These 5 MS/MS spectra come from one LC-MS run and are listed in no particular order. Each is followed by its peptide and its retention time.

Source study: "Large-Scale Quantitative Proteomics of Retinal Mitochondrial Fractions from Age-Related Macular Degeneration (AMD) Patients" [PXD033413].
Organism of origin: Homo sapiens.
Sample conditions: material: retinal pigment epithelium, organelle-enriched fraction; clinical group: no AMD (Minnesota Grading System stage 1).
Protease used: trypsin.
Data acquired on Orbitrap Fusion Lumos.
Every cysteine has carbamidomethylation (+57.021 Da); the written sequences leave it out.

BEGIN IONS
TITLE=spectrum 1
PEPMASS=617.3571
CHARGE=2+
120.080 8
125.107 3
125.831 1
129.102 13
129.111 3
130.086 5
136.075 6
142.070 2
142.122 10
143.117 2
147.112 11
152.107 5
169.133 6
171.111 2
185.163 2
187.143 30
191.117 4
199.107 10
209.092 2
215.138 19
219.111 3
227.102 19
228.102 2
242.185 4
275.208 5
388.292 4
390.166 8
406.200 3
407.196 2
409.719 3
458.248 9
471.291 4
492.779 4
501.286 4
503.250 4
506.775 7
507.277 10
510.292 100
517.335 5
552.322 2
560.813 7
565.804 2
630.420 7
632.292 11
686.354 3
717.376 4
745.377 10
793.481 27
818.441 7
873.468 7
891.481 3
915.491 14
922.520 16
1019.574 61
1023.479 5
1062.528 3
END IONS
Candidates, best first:
1. LTPEYLELKK [99%]
Peak assignments:
m/z 129.102: y1-H2O+
m/z 130.086: y1-NH3+
m/z 136.075: Y immonium
m/z 147.112: y1+
m/z 171.111: internal TP-CO
m/z 187.143: a2+
m/z 199.107: internal TP
m/z 209.092: internal PE-H2O
m/z 215.138: b2+
m/z 227.102: internal PE
m/z 242.185: internal LK
m/z 275.208: y2+
m/z 388.292: y3+
m/z 390.166: internal PEY
m/z 406.200: internal EYL
m/z 501.286: y8-H2O++
m/z 503.250: internal PEYL
m/z 510.292: y8++
m/z 517.335: y4+
m/z 560.813: y9++
m/z 630.420: y5+
m/z 632.292: internal PEYLE
m/z 717.376: b6+
m/z 745.377: internal PEYLEL
m/z 793.481: y6+
m/z 922.520: y7+
m/z 1019.574: y8+
Recorded at 46.8 min

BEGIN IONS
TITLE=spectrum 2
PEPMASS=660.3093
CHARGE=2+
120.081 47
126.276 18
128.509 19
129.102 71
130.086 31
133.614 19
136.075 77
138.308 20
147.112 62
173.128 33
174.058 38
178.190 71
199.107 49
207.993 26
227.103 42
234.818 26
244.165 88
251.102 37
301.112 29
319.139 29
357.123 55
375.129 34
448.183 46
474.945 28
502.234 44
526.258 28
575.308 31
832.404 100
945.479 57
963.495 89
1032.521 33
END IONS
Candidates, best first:
1. [Acetyl]-MNSLEQAEDLK [99%]
Peak assignments:
m/z 129.102: y1-H2O+
m/z 130.086: y1-NH3+
m/z 147.112: y1+
m/z 174.058: b1+
m/z 357.123: b3-H2O+
m/z 375.129: b3+
m/z 575.308: y5+
m/z 832.404: y7+
m/z 945.479: y8+
m/z 1032.521: y9+
Recorded at 87.3 min

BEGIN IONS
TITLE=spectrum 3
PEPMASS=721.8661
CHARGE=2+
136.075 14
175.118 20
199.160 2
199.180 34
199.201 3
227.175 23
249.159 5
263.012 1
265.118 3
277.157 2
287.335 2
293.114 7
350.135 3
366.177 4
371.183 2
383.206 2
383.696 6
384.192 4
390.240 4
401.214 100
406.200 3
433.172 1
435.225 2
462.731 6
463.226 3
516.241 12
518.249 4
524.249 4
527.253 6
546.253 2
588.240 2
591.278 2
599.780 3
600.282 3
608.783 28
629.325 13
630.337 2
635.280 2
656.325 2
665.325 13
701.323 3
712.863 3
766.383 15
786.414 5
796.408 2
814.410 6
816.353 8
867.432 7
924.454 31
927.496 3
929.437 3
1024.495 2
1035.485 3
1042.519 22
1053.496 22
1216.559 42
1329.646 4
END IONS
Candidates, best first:
1. ILYEGTHLDPER [99%]
Peak assignments:
m/z 136.075: Y immonium
m/z 175.118: y1+
m/z 199.180: a2+
m/z 227.175: b2+
m/z 249.159: internal LY-CO
m/z 265.118: internal YE-CO
m/z 277.157: internal LY
m/z 293.114: internal YE
m/z 350.135: internal YEG
m/z 366.177: internal HLD
m/z 383.206: y3-H2O+
m/z 383.696: y6++
m/z 384.192: y3-NH3+
m/z 390.240: b3+
m/z 401.214: y3+
m/z 406.200: internal LYE
m/z 462.731: y8++
m/z 516.241: y4+
m/z 518.249: y9-H2O++
m/z 527.253: y9++
m/z 599.780: y10-H2O++
m/z 600.282: y10-H2O++ isotope
m/z 608.783: y10++
m/z 629.325: y5+
m/z 656.325: y11-H2O++
m/z 665.325: y11++
m/z 712.863: precursor-H2O++
m/z 766.383: y6+
m/z 786.414: a7+
m/z 814.410: b7+
m/z 867.432: y7+
m/z 924.454: y8+
m/z 927.496: b8+
m/z 1035.485: y9-H2O+
m/z 1042.519: b9+
m/z 1053.496: y9+
m/z 1216.559: y10+
m/z 1329.646: y11+
Recorded at 41.3 min

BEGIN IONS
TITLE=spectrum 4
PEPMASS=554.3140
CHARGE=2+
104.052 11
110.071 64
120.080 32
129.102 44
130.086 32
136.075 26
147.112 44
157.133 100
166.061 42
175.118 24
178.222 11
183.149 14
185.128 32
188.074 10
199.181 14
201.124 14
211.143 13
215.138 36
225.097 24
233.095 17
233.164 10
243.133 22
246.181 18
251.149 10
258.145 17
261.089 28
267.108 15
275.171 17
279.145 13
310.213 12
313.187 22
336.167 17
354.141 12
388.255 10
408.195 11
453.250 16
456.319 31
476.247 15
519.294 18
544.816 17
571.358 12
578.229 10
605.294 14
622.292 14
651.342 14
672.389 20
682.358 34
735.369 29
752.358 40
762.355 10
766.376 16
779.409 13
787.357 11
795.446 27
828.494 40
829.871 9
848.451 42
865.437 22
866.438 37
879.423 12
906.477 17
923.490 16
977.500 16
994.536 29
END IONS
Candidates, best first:
1. IAQLYMIQK [99%]
Peak assignments:
m/z 104.052: M immonium
m/z 129.102: y1-H2O+
m/z 130.086: y1-NH3+
m/z 136.075: Y immonium
m/z 147.112: y1+
m/z 157.133: a2+
m/z 185.128: b2+
m/z 258.145: y2-NH3+
m/z 275.171: y2+
m/z 313.187: b3+
m/z 388.255: y3+
m/z 408.195: internal LYM
m/z 476.247: internal AQLY
m/z 519.294: y4+
m/z 682.358: y5+
m/z 795.446: y6+
m/z 906.477: y7-NH3+
m/z 994.536: y8+
Recorded at 61.7 min

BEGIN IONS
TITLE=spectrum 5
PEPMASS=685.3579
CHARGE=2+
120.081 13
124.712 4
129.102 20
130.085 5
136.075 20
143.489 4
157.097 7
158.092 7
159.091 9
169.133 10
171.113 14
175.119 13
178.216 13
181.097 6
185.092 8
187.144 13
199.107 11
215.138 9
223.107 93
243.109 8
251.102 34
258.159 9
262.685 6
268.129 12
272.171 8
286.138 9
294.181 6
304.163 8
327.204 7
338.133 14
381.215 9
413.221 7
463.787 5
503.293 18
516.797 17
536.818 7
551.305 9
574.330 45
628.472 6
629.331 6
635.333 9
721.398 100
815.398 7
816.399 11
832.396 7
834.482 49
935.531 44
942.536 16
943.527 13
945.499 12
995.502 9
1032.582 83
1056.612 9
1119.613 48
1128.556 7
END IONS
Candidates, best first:
1. SYSPTLFAQTVR [99%]
Peak assignments:
m/z 120.081: F immonium
m/z 136.075: Y immonium
m/z 157.097: internal SP-CO
m/z 158.092: y1-NH3+
m/z 171.113: internal PT-CO
m/z 175.119: y1+
m/z 181.097: internal PT-H2O
m/z 185.092: internal SP
m/z 187.144: internal TL-CO
m/z 199.107: internal PT
m/z 215.138: internal TL
m/z 223.107: a2+
m/z 251.102: b2+
m/z 268.129: internal SPT-H2O
m/z 286.138: internal SPT
m/z 338.133: b3+
m/z 503.293: y4+
m/z 516.797: y9++
m/z 551.305: y10-H2O++
m/z 574.330: y5+
m/z 721.398: y6+
m/z 834.482: y7+
m/z 935.531: y8+
m/z 1032.582: y9+
m/z 1119.613: y10+
Recorded at 72.2 min